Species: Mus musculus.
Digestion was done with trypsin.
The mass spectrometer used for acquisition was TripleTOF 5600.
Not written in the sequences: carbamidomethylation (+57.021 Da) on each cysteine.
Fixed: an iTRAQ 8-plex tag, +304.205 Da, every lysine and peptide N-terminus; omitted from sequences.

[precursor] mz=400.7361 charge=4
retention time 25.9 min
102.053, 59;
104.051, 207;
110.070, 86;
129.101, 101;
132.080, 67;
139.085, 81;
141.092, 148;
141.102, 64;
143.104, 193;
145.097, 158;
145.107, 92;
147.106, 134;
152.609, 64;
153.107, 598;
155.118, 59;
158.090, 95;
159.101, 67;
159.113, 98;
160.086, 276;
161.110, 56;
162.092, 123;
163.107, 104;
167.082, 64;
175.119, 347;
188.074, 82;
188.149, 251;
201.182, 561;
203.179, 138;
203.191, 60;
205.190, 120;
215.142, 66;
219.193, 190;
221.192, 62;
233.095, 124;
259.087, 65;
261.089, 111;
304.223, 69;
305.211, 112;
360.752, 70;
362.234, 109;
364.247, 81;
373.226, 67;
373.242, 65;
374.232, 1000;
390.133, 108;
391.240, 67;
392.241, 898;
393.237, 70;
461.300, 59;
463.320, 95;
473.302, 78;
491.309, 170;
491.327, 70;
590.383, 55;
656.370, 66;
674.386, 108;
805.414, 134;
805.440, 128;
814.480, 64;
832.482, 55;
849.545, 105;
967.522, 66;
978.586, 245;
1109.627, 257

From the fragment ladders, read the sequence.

The precursor m/z of 400.7361 at charge 4+ translates to a neutral mass of 1598.915 Da.

Take water plus a proton (19.018) as the start and read the y series from the C-terminus:
y1 175.119: +156.101 = R
y 849.545: +674.426 = a gap that this step does not resolve
y 978.586: +129.041 = E
y 1109.627: +131.041 = M
Last y ion to MH+: 490.30 = possibly W, or S + V, after taking off the terminal +304.21

Beginning at a proton (1.007), read the b ions from the N-terminus:
b1 392.241: +391.234 = S with the terminal +304.21
b2 491.309: +99.068 = V

These singly charged ions give only part of the sequence: SVME{674.426}R.

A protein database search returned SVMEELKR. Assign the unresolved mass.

674.426 = ELK[iTRAQ8plex] (calculated 674.427)
Calculated mass 1598.928 Da; observed 1598.915 Da.

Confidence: confident
Interpreted peaks: 175.119 -> y(1), 360.752 -> y(3)^2+, 849.545 -> y(4), 978.586 -> y(5), 1109.627 -> y(6), 392.241 -> b(1), 491.309 -> b(2), 158.090 -> y(1)-17, 590.383 -> y(2)-17, 473.302 -> b(2)-18, 364.247 -> a(1), 463.320 -> a(2), 390.133 -> int MEE, 102.053 -> Imm-E, 104.051 -> Imm-M, 305.211 -> tag ion